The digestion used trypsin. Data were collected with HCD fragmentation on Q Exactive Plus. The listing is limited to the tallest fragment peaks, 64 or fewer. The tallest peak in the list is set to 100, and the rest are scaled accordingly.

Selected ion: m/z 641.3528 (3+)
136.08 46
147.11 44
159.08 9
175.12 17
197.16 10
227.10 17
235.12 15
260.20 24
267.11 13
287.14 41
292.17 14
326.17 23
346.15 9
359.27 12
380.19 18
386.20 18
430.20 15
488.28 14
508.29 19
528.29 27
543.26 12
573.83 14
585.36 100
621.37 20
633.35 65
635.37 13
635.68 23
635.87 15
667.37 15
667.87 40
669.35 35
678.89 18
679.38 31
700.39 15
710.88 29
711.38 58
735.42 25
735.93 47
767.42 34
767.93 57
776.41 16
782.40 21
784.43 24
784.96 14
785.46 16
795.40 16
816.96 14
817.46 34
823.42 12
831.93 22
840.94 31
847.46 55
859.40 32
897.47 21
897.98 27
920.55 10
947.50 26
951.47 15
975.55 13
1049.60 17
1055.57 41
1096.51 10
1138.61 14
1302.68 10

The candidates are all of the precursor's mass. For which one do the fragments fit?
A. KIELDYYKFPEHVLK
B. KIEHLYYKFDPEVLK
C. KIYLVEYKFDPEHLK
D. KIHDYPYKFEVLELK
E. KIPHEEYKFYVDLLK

It's B: KIEHLYYKFDPEVLK. b and y ions matched: 8 for A, 19 for B, 5 for C, 7 for D and 5 for E.

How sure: 99%
Labelled peaks: 136.08 = immonium Y, 147.11 = y1, 227.10 = internal PE, 260.20 = y2, 267.11 = internal EH, 292.17 = internal YK, 326.17 = internal PEV, 359.27 = y3, 380.19 = internal IEH, 488.28 = y8^2, 508.29 = b4, 543.26 = internal EHLY, 585.36 = y5, 621.37 = b5, 635.68 = p-NH3^3, 669.35 = b10^2, 700.39 = y6, 776.41 = y12^2, 782.40 = b12^2, 784.43 = b6, 823.42 = b13-NH3^2, 831.93 = b13^2, 840.94 = y13^2, 847.46 = y7, 897.47 = y14^2, 897.98 = y14^2 M+1, 947.50 = b7, 975.55 = y8, 1138.61 = y9